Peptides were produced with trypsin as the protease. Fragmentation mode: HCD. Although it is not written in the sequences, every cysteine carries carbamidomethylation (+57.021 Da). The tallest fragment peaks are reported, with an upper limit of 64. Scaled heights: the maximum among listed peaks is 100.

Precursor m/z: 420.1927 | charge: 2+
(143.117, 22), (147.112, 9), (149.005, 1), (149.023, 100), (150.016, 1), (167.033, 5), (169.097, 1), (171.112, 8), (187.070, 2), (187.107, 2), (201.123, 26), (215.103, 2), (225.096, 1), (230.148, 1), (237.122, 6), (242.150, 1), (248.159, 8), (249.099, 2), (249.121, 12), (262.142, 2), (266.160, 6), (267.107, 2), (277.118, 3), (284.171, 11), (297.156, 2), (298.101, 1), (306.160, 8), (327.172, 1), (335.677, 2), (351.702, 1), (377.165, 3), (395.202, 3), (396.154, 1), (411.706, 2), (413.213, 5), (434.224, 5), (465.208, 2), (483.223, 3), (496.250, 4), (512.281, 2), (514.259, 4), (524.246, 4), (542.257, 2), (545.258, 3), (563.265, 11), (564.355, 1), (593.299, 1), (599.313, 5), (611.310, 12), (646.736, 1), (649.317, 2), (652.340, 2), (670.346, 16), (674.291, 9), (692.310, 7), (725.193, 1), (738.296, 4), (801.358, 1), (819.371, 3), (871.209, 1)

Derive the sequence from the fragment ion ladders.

The precursor at m/z 420.1927, charge 2+, has a neutral mass of 838.371 Da.

The y ions, taken from the C-terminus, build up from water plus a proton (19.018):
y1 147.112: +128.094 = K
y2 248.159: +101.047 = T
y 434.224: +186.065 = a gap that may be W, or A + D, or E + G (this step gives no order)
y 563.265: +129.041 = E
y 692.310: +129.045 = E
Beyond the last y ion, up to the whole peptide (MH+): 147.07 = F

These singly charged ions give only part of the sequence: FEE[186.065 Da]TK.

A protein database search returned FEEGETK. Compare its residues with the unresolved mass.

186.065 = GE (calculated 186.064)
Its calculated mass is 838.371 Da, and the precursor gives 838.371.

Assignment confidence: very high
Ion assignments: 147.112 -> y1; 230.148 -> y2-H2O; 248.159 -> y2; 249.121 -> a2; 277.118 -> b2; 434.224 -> y4; 545.258 -> y5-H2O; 563.265 -> y5; 674.291 -> y6-H2O; 692.310 -> y6
Looks chimeric with: GIASVEHK [z=2] - 171.112 -> b2; 242.150 -> b3; 284.171 -> y2; 413.213 -> y3; 512.281 -> y4; 599.313 -> y5; 670.346 -> y6